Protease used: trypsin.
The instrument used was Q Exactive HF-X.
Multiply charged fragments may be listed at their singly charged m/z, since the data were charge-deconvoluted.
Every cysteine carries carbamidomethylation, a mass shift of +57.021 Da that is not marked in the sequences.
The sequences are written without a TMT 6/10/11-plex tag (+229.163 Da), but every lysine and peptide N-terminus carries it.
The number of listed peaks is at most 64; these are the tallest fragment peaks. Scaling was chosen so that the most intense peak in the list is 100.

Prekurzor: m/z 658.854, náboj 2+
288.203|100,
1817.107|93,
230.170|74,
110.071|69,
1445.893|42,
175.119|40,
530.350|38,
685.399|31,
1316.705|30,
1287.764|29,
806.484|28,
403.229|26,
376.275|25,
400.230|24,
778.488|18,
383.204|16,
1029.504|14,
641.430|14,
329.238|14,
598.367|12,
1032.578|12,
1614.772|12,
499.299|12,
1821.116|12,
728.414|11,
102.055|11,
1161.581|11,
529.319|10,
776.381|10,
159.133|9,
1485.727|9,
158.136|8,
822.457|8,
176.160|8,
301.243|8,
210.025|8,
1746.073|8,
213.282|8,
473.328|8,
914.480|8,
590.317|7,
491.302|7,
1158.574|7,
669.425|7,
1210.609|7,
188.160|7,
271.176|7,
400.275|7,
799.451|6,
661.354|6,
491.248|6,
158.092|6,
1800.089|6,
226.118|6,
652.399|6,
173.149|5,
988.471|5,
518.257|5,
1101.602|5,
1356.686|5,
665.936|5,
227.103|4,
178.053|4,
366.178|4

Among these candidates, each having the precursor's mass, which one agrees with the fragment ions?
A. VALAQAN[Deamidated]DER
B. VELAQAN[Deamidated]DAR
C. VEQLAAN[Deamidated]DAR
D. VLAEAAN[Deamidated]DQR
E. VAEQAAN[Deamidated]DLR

Best fit: E
Match counts for b and y ions: 4 for A, 3 for B, 3 for C, 3 for D and 12 for E.

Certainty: firm
Annotated peaks: 175.119 y1; 288.203 y2; 403.229 y3; 518.257 y4; 988.471 y9; 329.238 b1; 400.275 b2; 529.319 b3; 728.414 b5; 799.451 b6; 914.480 b7; 1029.504 b8; 158.092 y1-NH3; 271.176 y2-NH3; 301.243 a1; 1316.705 parent; 102.055 Imm-E; 230.170 cleaved tag